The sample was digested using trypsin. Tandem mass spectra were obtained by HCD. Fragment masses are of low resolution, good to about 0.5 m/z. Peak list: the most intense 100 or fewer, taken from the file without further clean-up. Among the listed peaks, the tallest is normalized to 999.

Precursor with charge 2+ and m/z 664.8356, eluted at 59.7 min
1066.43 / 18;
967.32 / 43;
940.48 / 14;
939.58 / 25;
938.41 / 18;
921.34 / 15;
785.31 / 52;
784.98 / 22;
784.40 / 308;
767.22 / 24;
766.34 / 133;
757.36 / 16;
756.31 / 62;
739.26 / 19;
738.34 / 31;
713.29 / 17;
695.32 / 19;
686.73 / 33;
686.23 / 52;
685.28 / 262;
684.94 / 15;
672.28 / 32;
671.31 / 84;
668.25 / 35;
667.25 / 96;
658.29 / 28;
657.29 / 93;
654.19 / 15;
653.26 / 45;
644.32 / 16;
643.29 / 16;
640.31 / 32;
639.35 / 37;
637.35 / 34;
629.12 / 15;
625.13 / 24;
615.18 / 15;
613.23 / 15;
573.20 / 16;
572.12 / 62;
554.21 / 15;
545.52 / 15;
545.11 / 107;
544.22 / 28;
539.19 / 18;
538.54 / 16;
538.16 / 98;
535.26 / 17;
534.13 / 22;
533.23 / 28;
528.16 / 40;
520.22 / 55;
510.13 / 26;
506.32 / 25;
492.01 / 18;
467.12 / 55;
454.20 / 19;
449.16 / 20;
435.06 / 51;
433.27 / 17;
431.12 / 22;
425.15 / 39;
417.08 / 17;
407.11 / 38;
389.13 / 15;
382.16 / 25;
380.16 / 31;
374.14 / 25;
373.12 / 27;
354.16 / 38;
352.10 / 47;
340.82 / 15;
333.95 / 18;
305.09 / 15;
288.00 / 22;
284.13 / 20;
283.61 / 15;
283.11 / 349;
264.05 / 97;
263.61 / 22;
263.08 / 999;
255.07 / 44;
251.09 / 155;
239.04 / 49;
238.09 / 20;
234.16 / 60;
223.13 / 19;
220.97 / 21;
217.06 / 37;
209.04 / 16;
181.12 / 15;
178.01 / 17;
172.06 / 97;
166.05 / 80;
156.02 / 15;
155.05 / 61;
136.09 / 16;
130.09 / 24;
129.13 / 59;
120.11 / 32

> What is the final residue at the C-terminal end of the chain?
Phenylalanine (F)

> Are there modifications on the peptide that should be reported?
No reportable modification.

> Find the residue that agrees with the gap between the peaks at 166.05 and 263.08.
The gap equals 97.03 and corresponds to proline (P), which has a residue mass of 97.05.

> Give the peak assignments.
166.05	y1
263.08	y2
545.11	y5
251.09	b2
352.10	b3
467.12	b4
538.16	b5
685.28	b6
784.40	b7
373.12	y3-H2O
431.12	y4-NH3
528.16	y5-NH3
449.16	b4-H2O
520.22	b5-H2O
667.25	b6-H2O
766.34	b7-H2O
510.13	a5
657.29	a6
756.31	a7
120.11	immonium F
668.25	b6-H2O iso1
686.23	b6 iso1
767.22	b7-H2O iso1

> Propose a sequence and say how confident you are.
LHTDAFVPGQPF
Probability correct: 0.99

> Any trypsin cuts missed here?
No site was missed.

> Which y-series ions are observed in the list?
y1, y2 and y5.

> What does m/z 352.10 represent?
m/z: 352.10 | Ion: b3 | Description: the first 3 residues (LHT), charge 1+

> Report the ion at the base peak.
Identity of m/z 263.08: y2 - the last 2 residues (PF), charge 1+.